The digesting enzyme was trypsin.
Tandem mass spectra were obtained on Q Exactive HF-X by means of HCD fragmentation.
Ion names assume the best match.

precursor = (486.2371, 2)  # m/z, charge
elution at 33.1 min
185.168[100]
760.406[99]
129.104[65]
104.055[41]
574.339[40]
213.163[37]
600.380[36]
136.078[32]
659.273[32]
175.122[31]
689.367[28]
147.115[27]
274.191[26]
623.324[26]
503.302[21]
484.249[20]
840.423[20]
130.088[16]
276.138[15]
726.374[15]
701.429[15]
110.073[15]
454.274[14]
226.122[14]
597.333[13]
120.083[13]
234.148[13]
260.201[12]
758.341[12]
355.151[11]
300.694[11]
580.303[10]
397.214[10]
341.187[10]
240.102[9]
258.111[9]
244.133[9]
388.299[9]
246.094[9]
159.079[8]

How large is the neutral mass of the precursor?
The calculation (m/z − 1.00728) × 2 returns 970.460 Da.

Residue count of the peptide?
8 residues long.

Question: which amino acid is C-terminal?
Lysine, written K.

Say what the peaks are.
147.115 y1, 234.148 y2, 397.214 y3, 484.249 y4, 597.333 y5, 726.374 y6, 840.423 y7, 246.094 b2, 129.104 y1-18, 130.088 y1-17, 580.303 y5-17, 104.055 imm M, 136.078 imm Y

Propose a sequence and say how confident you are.
* MNELSYSK, almost certain

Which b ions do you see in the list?
b2.

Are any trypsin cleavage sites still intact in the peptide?
No missed cleavages.

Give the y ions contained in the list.
y1, y2, y3, y4, y5, y6 and y7.

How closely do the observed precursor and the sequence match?
A theoretical m/z of 486.2288 puts the error at +17.1 ppm.